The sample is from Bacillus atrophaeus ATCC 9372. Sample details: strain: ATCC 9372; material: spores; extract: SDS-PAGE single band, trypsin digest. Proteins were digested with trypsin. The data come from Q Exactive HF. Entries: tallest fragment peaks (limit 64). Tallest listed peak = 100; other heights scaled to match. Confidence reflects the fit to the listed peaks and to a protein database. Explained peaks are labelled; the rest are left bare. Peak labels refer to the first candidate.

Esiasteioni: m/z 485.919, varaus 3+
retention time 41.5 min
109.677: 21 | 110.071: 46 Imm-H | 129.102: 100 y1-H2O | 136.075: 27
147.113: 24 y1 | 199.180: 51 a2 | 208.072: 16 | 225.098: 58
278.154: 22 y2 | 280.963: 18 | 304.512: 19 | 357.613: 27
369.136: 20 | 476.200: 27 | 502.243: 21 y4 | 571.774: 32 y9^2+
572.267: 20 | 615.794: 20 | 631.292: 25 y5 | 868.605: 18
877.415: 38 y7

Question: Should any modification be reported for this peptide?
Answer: No.

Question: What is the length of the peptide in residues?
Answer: Peptide length = 12 residues.

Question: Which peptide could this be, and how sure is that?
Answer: ILSHQFVESHMK [secure, 99%]

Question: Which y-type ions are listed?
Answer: y1, y2, y4, y5, y7 and y9.

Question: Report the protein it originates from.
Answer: RNase H type-1 domain-containing protein (BATR1942_08835, A0ABM5LY99), residues 205 to 216.

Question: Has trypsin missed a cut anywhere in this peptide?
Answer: No.